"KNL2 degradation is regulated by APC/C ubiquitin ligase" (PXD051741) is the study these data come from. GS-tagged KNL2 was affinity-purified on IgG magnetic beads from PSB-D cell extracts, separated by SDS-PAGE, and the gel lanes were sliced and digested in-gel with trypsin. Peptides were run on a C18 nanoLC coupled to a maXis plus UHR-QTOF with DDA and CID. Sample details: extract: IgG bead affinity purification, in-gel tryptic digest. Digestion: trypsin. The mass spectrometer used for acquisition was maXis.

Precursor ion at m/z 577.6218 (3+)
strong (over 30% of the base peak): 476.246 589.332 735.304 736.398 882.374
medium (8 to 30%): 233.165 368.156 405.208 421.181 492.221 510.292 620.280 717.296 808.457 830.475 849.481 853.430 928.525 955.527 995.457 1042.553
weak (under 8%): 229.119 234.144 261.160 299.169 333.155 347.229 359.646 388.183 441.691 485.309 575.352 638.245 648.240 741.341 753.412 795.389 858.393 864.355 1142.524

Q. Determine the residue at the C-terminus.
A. R, that is, arginine.

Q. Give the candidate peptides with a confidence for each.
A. PHGEAQDFLFIATER
Match probability: 98%

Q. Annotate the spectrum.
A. [(233.17, "internal FL-28"), (261.16, "internal FL"), (359.65, "b7-17(2+)"), (368.16, "b7(2+)"), (388.18, "y3-17"), (405.21, "y3"), (421.18, "b4"), (441.69, "b8(2+)"), (476.25, "y4"), (492.22, "b5"), (589.33, "y5"), (620.28, "b6"), (717.30, "b7-18"), (735.30, "b7"), (736.40, "y6"), (849.48, "y7"), (864.36, "b8-18"), (882.37, "b8"), (995.46, "b9"), (1142.52, "b10")]

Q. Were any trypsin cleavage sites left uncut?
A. None.